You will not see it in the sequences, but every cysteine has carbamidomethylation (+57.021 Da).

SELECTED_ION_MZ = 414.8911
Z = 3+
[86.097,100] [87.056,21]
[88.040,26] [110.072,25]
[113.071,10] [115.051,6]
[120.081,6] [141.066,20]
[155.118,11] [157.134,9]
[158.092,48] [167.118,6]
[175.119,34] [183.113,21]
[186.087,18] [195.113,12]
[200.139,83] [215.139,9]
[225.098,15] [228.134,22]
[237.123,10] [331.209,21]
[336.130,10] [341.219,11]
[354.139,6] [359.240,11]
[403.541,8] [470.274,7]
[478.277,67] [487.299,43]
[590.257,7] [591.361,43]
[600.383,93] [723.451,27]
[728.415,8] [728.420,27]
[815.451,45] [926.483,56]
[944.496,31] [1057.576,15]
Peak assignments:
- 86.097: Imm-L/I
- 478.277: y4
- 926.483: y8-H2O
- 158.092: a2
- 815.451: y7
- 591.361: y5
- 175.119: y1
- 944.496: y8
- 728.420: y6
- 110.072: Imm-H
- 331.209: y3
- 87.056: a1
- 186.087: b2
- 1057.576: y9
- 225.098: SH internal
- 336.130: ESH-H2O internal
- 120.081: Imm-F
- 354.139: ESH internal
Putative peptide: NALESHIFGVR
Est. probability: 99%
Chemical formula: C55H87N17O16 | Calculated monoisotopic mass: 1241.6517 Da | Precursor mass error: -0.2 ppm | Share of listed intensity explained: 56% | Protein match: Hypoxia up-regulated protein 1 (NEMVEDRAFT_v1g172038, A7SM46) | Organism: Nematostella vectensis | Observed mass: 1241.651 Da | Order not shown by the fragments: N1-A2, G9-V10

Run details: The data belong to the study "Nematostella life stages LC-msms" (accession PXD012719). Origin (species): Nematostella vectensis. Protease for the digest: trypsin. These spectra were measured on Q Exactive. The software merged each recognised isotope cluster into one peak at charge 1.